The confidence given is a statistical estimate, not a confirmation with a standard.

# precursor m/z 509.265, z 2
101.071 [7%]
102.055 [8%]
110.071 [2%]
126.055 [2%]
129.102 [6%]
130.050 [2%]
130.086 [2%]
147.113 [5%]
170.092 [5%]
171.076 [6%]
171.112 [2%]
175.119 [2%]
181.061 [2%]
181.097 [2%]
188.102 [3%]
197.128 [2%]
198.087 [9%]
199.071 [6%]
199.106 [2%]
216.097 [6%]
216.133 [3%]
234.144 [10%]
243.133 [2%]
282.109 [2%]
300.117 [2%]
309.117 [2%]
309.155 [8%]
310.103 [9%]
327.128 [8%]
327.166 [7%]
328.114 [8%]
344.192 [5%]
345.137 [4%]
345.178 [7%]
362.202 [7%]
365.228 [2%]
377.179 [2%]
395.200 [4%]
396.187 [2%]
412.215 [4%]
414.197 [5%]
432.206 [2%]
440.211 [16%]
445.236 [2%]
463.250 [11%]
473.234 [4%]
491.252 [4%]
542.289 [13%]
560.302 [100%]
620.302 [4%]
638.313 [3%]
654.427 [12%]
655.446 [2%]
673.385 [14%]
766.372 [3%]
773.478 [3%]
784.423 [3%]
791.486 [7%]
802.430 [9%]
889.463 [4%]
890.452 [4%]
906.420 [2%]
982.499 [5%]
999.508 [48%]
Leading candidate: QSELPTQSK (99%)
PTMs: none
Molecular formula: C42H72N12O17
Calculated monoisotopic mass: 1016.5138 Da
Share of listed intensity explained: 68%
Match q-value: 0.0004
Residues the ladder does not order: none
Peak labels: 101.07 a1 | 102.06 Imm-E | 129.10 y1-H2O | 130.09 y1-NH3 | 147.11 y1 | 171.11 internal-PT-CO | 181.10 internal-PT-H2O | 188.10 a2 | 198.09 b2-H2O | 199.07 b2-NH3 | 199.11 internal-PT | 216.10 b2 | 216.13 y2-H2O | 234.14 y2 | 243.13 internal-EL | 309.16 internal-PTQ-H2O | 327.13 b3-H2O | 327.17 internal-PTQ | 328.11 b3-NH3 | 344.19 y3-H2O | 345.14 b3 | 345.18 y3-NH3 | 362.20 y3 | 414.20 internal-PTQS | 440.21 b4-H2O | 445.24 y8++ | 463.25 y4 | 542.29 y5-H2O | 560.30 y5 | 638.31 b6-H2O | 673.39 y6 | 766.37 b7-H2O | 784.42 y7-H2O | 802.43 y7 | 889.46 y8

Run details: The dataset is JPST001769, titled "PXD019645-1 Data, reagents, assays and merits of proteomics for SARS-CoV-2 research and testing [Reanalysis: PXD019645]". Proteins were proteolysed with trypsin. Instrument used: Orbitrap Fusion Lumos.